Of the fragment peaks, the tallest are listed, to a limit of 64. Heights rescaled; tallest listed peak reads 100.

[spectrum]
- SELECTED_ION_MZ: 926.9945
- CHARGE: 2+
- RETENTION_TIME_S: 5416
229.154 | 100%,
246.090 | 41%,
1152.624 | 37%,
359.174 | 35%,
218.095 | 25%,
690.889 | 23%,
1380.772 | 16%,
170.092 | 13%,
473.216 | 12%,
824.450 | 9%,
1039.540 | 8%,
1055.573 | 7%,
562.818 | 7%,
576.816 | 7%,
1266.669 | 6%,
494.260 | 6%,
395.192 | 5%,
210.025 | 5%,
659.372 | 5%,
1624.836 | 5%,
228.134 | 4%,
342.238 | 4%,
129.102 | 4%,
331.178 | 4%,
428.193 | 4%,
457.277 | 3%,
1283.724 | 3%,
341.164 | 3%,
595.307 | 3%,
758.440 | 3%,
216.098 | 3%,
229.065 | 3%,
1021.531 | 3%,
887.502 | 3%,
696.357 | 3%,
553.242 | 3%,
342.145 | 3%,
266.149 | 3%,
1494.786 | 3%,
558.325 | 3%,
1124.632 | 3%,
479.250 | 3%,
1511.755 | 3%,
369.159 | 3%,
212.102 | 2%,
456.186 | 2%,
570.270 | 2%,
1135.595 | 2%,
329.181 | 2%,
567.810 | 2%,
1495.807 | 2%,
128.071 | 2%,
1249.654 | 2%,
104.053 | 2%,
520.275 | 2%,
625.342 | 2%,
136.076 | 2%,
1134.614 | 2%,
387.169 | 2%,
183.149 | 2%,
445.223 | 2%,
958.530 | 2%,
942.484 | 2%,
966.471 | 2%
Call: NMLNPPAEVTTKSQIPL
Certainty: confident
Modified residues: none | Elemental formula: C81H137N21O26S | Precursor mass error: -1.1 ppm | Explained intensity: 67% | Bond coverage: 8 of 16 | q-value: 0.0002 | Protein match: X-ray repair cross-complementing protein 5 (XRCC5, P13010) | Location: 514-530 | Precursor neutral mass: 1851.974 Da | Order not fixed by the main ion series: N1-M2, P6-A7, E8-V9, T10-Q14, P16-L17
Peaks accounted for: y2+ at 229.154; y3+ at 342.238; y10++ at 558.325; y12+ at 1283.724; y13+ at 1380.772; y13++ at 690.889; b2+ at 246.090; b3+ at 359.174; b4+ at 473.216; b5+ at 570.270; b9+ at 966.471; b14+ at 1511.755; b15+ at 1624.836; b2-NH3+ at 229.065; b3-H2O+ at 341.164; b3-NH3+ at 342.145; b4-NH3+ at 456.186; b5-NH3+ at 553.242; a2+ at 218.095; a3+ at 331.178; a4+ at 445.223; NP internal at 212.102; SQ internal at 216.098; LN internal at 228.134; PPA internal at 266.149; SQI internal at 329.181; PPAE internal at 395.192; KSQI internal at 457.277; PPAEV internal at 494.260; PPAEVT internal at 595.307; immonium M at 104.053

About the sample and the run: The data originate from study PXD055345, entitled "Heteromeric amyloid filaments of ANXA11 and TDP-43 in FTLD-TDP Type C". The sample comes from Homo sapiens. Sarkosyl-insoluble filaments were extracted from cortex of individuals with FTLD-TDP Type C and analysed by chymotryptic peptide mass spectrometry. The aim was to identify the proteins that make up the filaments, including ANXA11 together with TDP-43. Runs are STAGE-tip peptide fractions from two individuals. Recorded for this sample: material: prefrontal cortex, sarkosyl-insoluble filament extract; clinical group: FTLD-TDP type C; extract: sarkosyl-insoluble, chymotrypsin digest; fraction: 1. Proteolysis was carried out with chymotrypsin. MS/MS on Q Exactive Plus, fragmentation by HCD.